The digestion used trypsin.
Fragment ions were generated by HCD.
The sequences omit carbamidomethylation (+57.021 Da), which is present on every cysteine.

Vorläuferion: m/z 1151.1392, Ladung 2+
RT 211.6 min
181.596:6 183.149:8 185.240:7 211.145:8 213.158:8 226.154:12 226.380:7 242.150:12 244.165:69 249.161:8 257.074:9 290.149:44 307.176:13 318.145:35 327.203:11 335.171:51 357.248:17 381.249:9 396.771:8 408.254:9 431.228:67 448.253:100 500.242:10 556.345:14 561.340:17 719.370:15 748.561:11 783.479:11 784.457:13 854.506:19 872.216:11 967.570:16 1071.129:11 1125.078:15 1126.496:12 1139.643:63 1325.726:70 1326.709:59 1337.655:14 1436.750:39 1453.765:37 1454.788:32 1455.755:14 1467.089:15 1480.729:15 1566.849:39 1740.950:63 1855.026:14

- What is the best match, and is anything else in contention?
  {"[+43.0058]-KYLLSSIQWGDLANIQALPK": "98%"}

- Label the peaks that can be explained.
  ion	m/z
int. LP-CO	183.149
int. LP	211.145
y2-H2O	226.154
int. IQ	242.150
y2	244.165
a2	307.176
b2-NH3	318.145
b2	335.171
y3	357.248
b3-NH3	431.228
b3	448.253
y5	556.345
b4	561.340
y7	783.479
y8	854.506
y11	1139.643
y12	1325.726
y13-NH3	1436.750
y13	1453.765
y14	1566.849
y16	1740.950

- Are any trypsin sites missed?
  Missed after K1; count 1.

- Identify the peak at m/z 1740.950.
  The identity of the m/z 1740.950 peak is y16: the last 16 residues (SSIQWGDLANIQALPK), charge 1+.

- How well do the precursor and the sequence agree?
  By calculation the m/z is 1151.1337, which means an error of +4.8 ppm.